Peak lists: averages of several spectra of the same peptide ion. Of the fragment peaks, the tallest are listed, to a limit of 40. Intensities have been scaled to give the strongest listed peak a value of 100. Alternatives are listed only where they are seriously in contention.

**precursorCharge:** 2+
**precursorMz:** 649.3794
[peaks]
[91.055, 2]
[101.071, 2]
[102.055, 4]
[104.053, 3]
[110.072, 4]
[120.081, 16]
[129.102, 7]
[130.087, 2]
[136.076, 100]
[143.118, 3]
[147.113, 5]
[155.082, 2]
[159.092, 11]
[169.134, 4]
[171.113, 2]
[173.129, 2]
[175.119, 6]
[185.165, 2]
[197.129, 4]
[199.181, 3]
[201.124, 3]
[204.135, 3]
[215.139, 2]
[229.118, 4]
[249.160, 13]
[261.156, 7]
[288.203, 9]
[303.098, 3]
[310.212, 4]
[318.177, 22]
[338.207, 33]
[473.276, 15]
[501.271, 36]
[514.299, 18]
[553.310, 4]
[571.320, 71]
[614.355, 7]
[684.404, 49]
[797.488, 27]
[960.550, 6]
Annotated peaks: y1 = 147.11 | y2 = 204.14 | y3 = 261.16 | y4 = 318.18 | y6 = 514.30 | y7 = 571.32 | y8 = 684.40 | y9 = 797.49 | y10 = 960.55 | b3 = 338.21 | b4 = 501.27 | b5 = 614.36 | y1-H2O = 129.10 | y1-NH3 = 130.09 | a2 = 197.13 | a3 = 310.21 | a4 = 473.28 | internal LG-CO = 143.12 | internal GP = 155.08 | internal LG = 171.11 | imm Y = 136.08
Assignment: Q[-17.0265]ILYLLGPVGGGK (firm)
Modifications: cyclisation to pyroglutamate on Q1; Elemental formula: C62H100N14O16; Bonds covered: 9 of 12; Protein's organism: Escherichia coli

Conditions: The sample material stems from Escherichia coli. Ions fragmented via HCD.